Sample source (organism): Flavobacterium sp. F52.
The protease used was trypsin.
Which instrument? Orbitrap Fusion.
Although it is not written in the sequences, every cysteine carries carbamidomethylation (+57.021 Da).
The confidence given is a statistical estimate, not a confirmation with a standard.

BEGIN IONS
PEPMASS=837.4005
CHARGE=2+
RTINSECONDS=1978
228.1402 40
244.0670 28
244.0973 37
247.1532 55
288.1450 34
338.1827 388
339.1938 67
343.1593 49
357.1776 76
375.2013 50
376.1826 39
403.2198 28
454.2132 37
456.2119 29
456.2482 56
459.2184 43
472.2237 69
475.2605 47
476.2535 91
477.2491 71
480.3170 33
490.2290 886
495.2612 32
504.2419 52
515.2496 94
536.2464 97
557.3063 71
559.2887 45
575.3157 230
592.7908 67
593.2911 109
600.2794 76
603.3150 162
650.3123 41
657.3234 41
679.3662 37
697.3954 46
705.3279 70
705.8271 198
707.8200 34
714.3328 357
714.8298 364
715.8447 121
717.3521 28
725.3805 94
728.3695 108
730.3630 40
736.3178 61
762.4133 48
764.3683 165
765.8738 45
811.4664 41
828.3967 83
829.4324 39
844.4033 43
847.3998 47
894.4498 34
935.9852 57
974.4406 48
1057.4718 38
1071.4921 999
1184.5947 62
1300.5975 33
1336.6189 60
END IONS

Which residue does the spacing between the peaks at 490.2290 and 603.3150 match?
The two peaks differ by 113.0860; this matches leucine or isoleucine (L/I), residue mass 113.0841.

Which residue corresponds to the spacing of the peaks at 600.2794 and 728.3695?
Between the peaks lies a gap of 128.0901, matching lysine (K), for which the residue mass is 128.0950.

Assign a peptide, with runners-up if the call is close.
FVQDIPMDKFDYR, secure, 99%

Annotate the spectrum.
| m/z | ion |
|---|---|
| 338.18 | y(2) |
| 600.28 | y(4) |
| 728.37 | y(5) |
| 974.44 | y(7) |
| 1071.49 | y(8) |
| 536.25 | y(8)^2 |
| 1184.59 | y(9) |
| 592.79 | y(9)^2 |
| 650.31 | y(10)^2 |
| 714.33 | y(11)^2 |
| 375.20 | b(3) |
| 490.23 | b(4) |
| 603.32 | b(5) |
| 1336.62 | b(11) |
| 705.33 | y(11)-H2O^2 |
| 705.83 | y(11)-NH3^2 |
| 472.22 | b(4)-H2O |
| 575.32 | a(5) |
| 828.40 | prec-H2O^2 |
| 343.16 | internal VQD |
| 357.18 | internal QDI |
| 456.25 | internal VQDI |
| 714.83 | y(11)^2 iso1 |

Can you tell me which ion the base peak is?
The m/z 1071.4921 peak is y(8), meaning the last 8 residues (PMDKFDYR), charge 1+.

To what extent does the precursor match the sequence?
The theoretical value, m/z 837.4032, yields a relative error of -3.3 ppm.

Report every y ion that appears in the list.
y2, y4, y5, y7, y8, y9, y10 and y11.